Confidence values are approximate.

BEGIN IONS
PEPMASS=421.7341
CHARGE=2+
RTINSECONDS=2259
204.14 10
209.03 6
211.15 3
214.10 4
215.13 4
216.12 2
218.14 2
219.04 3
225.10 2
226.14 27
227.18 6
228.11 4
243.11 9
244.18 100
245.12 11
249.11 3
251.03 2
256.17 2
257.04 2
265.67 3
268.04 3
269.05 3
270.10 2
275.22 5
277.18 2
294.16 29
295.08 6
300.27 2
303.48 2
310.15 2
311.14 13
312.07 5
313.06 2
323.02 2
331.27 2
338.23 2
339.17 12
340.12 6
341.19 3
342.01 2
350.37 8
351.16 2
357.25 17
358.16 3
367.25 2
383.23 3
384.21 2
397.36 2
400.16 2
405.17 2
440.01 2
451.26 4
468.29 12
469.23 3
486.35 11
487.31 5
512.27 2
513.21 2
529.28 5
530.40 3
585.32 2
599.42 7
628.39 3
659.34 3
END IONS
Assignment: [Acetyl]-QVSELPK (probable, 95%)
Modified residues: acetylation on the N-terminus; Bonds covered: 2 of 6; Order taken from the database: Q1-S3, E4-L5, P6-K7
Peak assignments: 226.14 [y2-H2O] | 244.18 [y2] | 339.17 [b3-H2O] | 357.25 [b3 or y3] | 468.29 [b4-H2O or y4-H2O] | 486.35 [y4] | 487.31 [y4 isotope] | 599.42 [b5]

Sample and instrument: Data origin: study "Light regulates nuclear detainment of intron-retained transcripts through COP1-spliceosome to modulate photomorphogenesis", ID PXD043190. Taxonomy: Arabidopsis thaliana. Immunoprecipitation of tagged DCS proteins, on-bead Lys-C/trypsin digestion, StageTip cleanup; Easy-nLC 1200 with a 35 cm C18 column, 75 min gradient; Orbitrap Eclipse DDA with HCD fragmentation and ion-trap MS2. Sample details: genotype: DCS6 overexpression (YFP tag); treatment: immunoprecipitation bait DCS6 (YFP tag). Digestion: trypsin. Precursor fragmentation: HCD. Fragment masses are of low resolution, good to about 0.5 m/z.